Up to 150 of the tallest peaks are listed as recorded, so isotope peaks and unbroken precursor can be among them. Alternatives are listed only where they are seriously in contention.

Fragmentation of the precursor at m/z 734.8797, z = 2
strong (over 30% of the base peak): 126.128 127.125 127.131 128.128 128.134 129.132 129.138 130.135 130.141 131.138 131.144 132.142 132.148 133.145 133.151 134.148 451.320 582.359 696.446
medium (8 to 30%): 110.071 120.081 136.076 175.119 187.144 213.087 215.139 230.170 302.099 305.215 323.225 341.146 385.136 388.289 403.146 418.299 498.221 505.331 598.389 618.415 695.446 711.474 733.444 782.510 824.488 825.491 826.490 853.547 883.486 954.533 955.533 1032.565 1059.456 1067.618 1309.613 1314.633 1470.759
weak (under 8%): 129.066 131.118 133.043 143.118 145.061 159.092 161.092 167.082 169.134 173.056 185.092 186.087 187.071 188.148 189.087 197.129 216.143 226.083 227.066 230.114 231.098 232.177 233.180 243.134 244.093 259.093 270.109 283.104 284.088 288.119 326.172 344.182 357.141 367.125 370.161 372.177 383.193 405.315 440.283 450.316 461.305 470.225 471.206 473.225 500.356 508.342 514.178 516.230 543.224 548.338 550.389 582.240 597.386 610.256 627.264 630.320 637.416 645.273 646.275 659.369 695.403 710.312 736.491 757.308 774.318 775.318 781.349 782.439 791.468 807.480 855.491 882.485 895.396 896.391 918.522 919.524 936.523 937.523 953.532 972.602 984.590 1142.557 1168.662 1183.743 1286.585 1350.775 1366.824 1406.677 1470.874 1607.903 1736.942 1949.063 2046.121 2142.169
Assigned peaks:
451.320,y1
582.359,y2
695.446,y3
824.488,y4
953.532,y5
173.056,b2
302.099,b3
403.146,b4
516.230,b5
645.273,b6
774.318,b7
284.088,b3-H2O
385.136,b4-H2O
498.221,b5-H2O
627.264,b6-H2O
145.061,a2
270.109,int GET-H2O
288.119,int GET
326.172,int ETL-H2O
344.182,int ETL
372.177,int LEE
473.225,int ETLE
305.215,tag ion
126.128,reporter
127.125,reporter
127.131,reporter
128.128,reporter
128.134,reporter
129.132,reporter
129.138,reporter
130.135,reporter
130.141,reporter
131.138,reporter
131.144,reporter
132.142,reporter
132.148,reporter
133.145,reporter
133.151,reporter
134.148,reporter
First choice: DGETLEELMK(tmtpro) (secure)
PTMs: a TMTpro tag on K10
Chemical formula: C56[13C]7H106N12[15N]2O23S
Theoretical neutral mass: 1467.7452 Da
Mass error: -0.2 ppm
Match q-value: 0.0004
Protein: Plastin-3 (Pls3, Q63598)
Residues: 257-266
Taxon: Rattus norvegicus
Measured neutral mass: 1467.745 Da
Order not fixed by the main ion series: D1-G2

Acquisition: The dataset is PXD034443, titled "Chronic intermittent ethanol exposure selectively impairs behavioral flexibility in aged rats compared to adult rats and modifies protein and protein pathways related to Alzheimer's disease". Sample source (organism): Rattus norvegicus. Recorded for this sample: material: hippocampus; time: young adult (8 weeks old at start); tmt mix: ethanol gavage and water gavage rats; fraction: 7. Digestion was done with trypsin. The instrument in this experiment was Q Exactive HF.